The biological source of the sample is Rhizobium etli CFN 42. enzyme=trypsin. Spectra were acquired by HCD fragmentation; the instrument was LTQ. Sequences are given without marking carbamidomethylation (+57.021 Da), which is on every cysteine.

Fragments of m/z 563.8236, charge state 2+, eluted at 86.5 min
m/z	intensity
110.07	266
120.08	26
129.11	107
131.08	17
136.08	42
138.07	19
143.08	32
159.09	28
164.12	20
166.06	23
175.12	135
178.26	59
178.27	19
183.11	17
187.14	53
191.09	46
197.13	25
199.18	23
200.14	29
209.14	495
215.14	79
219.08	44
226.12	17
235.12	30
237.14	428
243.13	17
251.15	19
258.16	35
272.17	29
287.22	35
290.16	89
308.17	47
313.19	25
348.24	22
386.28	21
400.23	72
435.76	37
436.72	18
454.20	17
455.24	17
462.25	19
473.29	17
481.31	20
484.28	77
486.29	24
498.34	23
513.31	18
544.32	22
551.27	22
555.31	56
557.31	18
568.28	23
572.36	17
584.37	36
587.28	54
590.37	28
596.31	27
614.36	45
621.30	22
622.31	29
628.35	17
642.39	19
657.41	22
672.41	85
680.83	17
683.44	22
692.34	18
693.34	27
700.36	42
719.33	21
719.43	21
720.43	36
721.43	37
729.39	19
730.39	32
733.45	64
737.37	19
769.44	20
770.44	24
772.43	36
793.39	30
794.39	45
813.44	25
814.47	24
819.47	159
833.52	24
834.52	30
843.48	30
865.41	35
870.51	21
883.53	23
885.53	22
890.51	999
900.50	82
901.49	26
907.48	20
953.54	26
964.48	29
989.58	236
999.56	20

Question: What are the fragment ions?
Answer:
175.12	y1 +R
498.34	y4 +PLL
672.41	y6 +SS
819.47	y7 +F
890.51	y8 +A
989.58	y9 +V
237.14	b2 +HV
308.17	b3 +A
455.24	b4 +F
481.31	y4-17
486.29	y9-18^2
290.16	b3-18
209.14	a2
555.31	precursor-17^2
110.07	imm. H
120.08	imm. F

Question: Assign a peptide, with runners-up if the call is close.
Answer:
1. HVAFSSPLLR: 0.99
Probable second peptide in the scan: QVGADLALNAR (2+, m/z 564.31): y4 473.29, y5 544.32, y6 657.41, y7 772.43, y9 900.50, y10 999.56